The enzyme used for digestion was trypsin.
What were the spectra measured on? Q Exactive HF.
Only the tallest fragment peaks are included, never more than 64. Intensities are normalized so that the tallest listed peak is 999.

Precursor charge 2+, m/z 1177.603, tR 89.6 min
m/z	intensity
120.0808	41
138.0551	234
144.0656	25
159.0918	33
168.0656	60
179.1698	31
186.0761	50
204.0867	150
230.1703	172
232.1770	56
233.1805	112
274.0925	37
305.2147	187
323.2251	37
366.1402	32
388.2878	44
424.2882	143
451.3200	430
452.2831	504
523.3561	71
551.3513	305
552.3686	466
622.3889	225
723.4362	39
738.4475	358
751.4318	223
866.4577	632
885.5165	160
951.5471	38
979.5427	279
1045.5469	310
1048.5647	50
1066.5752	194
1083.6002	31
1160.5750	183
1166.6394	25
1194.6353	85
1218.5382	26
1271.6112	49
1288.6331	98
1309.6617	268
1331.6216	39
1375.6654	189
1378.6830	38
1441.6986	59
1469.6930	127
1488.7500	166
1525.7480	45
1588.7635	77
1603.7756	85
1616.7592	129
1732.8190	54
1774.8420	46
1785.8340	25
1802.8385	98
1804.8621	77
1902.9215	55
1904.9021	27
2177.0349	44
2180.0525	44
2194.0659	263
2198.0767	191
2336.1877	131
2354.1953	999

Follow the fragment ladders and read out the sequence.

The 2+ precursor at m/z 1177.603 corresponds to a neutral mass of 2353.191 Da.

y ions: C-terminus first, starting mass water plus a proton (19.018):
y1 451.3200: +432.3022 = K(+304.21)
y2 552.3686: +101.0486 = T
y3 738.4475: +186.0789 = W
y4 885.5165: +147.0690 = F
y5 1045.5469: +160.0304 = C(+57.02)
y6 1160.5750: +115.0281 = D
y7 1288.6331: +128.0581 = Q
y8 1375.6654: +87.0323 = S
y9 1488.7500: +113.0846 = L/I
y10 1603.7756: +115.0256 = D
y11 1732.8190: +129.0434 = E
y13 1902.9215: +170.1025 = possibly A + V, or G + L/I
From: last y ion; to: whole peptide (MH+); difference: 451.28 = F with the terminal +304.21

The b series goes from the N-terminus, and its starting value is a proton (1.007):
b1 452.2831: +451.2758 = F with the terminal +304.21
b2 551.3513: +99.0682 = V
b3 622.3889: +71.0376 = A
b4 751.4318: +129.0429 = E
b5 866.4577: +115.0259 = D
b6 979.5427: +113.0850 = L/I
b7 1066.5752: +87.0325 = S
b8 1194.6353: +128.0601 = Q
b9 1309.6617: +115.0264 = D
b10 1469.6930: +160.0313 = C(+57.02)
b11 1616.7592: +147.0662 = F
b12 1802.8385: +186.0793 = W
Whole peptide (MH+, less water) minus the last b ion: 533.35 = possibly K(+304.21) + T

The matched peptide reads [+304.2071]-FVAEDLSQDC[+57.0215]FWTK[+304.2071] and has a calculated mass of 2353.191 Da. Caveat: nothing in these steps tells L from I.

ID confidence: secure
Peak annotations:
mz,ion
451.32,y1
552.37,y2
738.45,y3
885.52,y4
1045.55,y5
1160.58,y6
1288.63,y7
1375.67,y8
1488.75,y9
1603.78,y10
1732.82,y11
1902.92,y13
452.28,b1
551.35,b2
622.39,b3
751.43,b4
866.46,b5
979.54,b6
1066.58,b7
1194.64,b8
1309.66,b9
1469.69,b10
1616.76,b11
1802.84,b12
1271.61,y7-NH3
1048.56,b7-H2O
424.29,a1
523.36,a2
723.44,a4
951.55,a6
1166.64,a8
1441.70,a10
1588.76,a11
1774.84,a12
2354.20,precursor
120.08,immonium F
159.09,immonium W
305.21,cleaved tag